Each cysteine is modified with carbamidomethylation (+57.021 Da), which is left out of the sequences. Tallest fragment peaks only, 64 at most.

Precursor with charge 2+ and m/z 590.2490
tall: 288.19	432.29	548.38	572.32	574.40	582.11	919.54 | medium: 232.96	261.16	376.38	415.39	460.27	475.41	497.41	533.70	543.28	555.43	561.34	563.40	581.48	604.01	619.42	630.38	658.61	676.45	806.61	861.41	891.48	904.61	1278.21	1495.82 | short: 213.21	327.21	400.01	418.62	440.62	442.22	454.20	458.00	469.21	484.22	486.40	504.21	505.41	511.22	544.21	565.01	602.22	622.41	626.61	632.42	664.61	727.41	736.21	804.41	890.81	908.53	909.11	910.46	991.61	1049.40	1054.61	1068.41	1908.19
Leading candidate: IFDQDECPR
Probability correct: 99%
Could also be: n/a
Elemental formula: C49H74N14O18S | Monoisotopic mass: 1178.5026 Da | Precursor mass error: -16.2 ppm | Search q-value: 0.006
Labelled peaks: 432.29 [y3], 561.34 [y4], 676.45 [y5], 804.41 [y6], 919.54 [y7], 460.27 [y7 2+], 533.70 [y8 2+], 261.16 [b2], 376.38 [b3], 504.21 [b4], 619.42 [b5], 908.53 [b7], 415.39 [y3-NH3], 543.28 [y4-H2O], 1049.40 [y8-NH3], 486.40 [b4-H2O], 602.22 [b5-NH3], 891.48 [b7-NH3], 581.48 [precursor-H2O 2+], 544.21 [y4-H2O 13C]

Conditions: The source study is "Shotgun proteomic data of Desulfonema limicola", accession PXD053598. In terms of species, the sample is from Desulfonema limicola str. Jadebusen. Sample conditions: strain: Jadebusen; material: cells; extract: whole-cell urea/thiourea lysate, tryptic in-solution digest (shotgun). Protein digestion was performed with trypsin. Instrument of acquisition: Bruker Daltonics amaZon series. Fragment m/z values are accurate only to about 0.5.